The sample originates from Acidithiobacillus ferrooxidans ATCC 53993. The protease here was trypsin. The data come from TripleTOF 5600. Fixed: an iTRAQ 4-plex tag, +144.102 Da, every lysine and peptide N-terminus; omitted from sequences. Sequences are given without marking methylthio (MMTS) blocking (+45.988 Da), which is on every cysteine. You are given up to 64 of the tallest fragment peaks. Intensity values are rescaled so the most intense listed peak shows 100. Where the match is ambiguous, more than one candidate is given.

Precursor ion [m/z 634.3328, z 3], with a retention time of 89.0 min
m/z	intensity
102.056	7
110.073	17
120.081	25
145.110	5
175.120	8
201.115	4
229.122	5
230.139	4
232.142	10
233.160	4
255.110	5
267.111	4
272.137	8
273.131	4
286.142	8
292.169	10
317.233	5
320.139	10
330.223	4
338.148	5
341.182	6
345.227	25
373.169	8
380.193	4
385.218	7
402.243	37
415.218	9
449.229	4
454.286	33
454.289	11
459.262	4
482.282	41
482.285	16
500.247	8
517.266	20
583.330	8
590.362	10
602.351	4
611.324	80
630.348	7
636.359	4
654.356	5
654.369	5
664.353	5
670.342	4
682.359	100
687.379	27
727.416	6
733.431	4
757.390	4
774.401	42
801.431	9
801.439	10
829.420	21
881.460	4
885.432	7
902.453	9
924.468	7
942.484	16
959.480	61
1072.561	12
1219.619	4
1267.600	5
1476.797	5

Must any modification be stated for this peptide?
Modifications to report: none.

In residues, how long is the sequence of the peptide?
Residues: 16.

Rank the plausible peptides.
{"SLHEAFIGQSGIDLNR": "secure, 99%"}

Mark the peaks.
ion	m/z
immonium E	102.056
immonium H	110.073
immonium F	120.081
tag ion	145.110
y1	175.120
b1	232.142
y2-NH3	272.137
a2	317.233
b2	345.227
internal-SGID	373.169
internal-LHE	380.193
y3-NH3	385.218
y3	402.243
b6++	415.218
a3	454.289
b3	482.285
y4-NH3	500.247
y4	517.266
a4	583.330
b4	611.324
y5	630.348
a5	654.369
b5-H2O	664.353
y6-NH3	670.342
b5	682.359
y6	687.379
y7-NH3	757.390
y7	774.401
a6	801.431
b6	829.420
y8-NH3	885.432
y8	902.453
y9	959.480
y10	1072.561
y11	1219.619